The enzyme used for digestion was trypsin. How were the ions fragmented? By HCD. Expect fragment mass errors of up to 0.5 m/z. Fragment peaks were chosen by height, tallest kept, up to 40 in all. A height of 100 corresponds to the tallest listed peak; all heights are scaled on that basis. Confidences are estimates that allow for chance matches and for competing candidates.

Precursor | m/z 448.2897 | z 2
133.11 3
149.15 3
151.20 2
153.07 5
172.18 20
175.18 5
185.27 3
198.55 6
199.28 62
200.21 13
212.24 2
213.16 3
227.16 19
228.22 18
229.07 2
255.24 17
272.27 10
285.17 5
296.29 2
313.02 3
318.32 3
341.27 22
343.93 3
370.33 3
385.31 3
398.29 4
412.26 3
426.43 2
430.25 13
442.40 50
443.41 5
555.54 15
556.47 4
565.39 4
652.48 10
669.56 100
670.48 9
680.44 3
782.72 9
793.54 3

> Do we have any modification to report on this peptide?
No, none to report.

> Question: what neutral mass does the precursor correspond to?
M = (m/z − 1.00728) × 2 = 894.565 Da.

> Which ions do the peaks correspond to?
* 175.18 = y1 +R
* 272.27 = y2 +P
* 385.31 = y3 +L
* 442.40 = y4 +G
* 555.54 = y5 +I
* 669.56 = y6 +N
* 782.72 = y7 +I
* 227.16 = b2 +LI
* 341.27 = b3 +N
* 255.24 = y2-NH3
* 652.48 = y6-NH3
* 199.28 = a2
* 426.43 = a4
* 443.41 = y4 iso1
* 556.47 = y5 iso1
* 670.48 = y6 iso1

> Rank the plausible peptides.
LINIGLPR
Confidence: confident, 99%